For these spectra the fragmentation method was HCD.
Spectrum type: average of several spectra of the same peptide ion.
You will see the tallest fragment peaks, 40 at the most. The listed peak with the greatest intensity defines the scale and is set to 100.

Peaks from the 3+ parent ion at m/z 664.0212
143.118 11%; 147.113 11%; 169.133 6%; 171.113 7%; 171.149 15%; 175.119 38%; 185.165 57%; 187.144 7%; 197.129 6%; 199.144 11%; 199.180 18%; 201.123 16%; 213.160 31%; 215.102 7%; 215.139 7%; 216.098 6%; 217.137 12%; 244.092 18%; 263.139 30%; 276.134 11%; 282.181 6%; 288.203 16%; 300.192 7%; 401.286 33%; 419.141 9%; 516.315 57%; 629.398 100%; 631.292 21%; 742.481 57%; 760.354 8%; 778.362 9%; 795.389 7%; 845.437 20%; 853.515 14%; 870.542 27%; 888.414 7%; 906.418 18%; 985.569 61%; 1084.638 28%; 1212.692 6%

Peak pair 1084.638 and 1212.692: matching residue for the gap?
Measured gap 128.054 versus residue mass 128.059: a match to glutamine (Q).

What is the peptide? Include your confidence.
{"VLSESDFQVN(deam)QLLDILR": "99%"}

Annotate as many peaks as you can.
m/z 175.119: y1
m/z 185.165: a2
m/z 201.123: int. LS
m/z 213.160: b2
m/z 215.102: int. VN(deam)
m/z 216.098: int. N(deam)Q-CO
m/z 244.092: int. N(deam)Q
m/z 276.134: int. FQ
m/z 282.181: b3-H2O
m/z 288.203: y2
m/z 300.192: b3
m/z 401.286: y3
m/z 419.141: int. SESD
m/z 516.315: y4
m/z 629.398: y5
m/z 631.292: b6
m/z 742.481: y6
m/z 760.354: b7-H2O
m/z 778.362: b7
m/z 853.515: y7-NH3
m/z 870.542: y7
m/z 888.414: b8-H2O
m/z 906.418: b8
m/z 985.569: y8
m/z 1084.638: y9
m/z 1212.692: y10

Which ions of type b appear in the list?
b2, b3, b6, b7 and b8.

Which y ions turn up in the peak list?
y1, y2, y3, y4, y5, y6, y7, y8, y9 and y10.

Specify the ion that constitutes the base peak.
The signal at m/z 629.398 corresponds to y5, namely the last 5 residues (LDILR), charge 1+.

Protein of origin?
Nucleotide-binding protein YajQ (yajQ, P0A8E7), residues 50 to 66.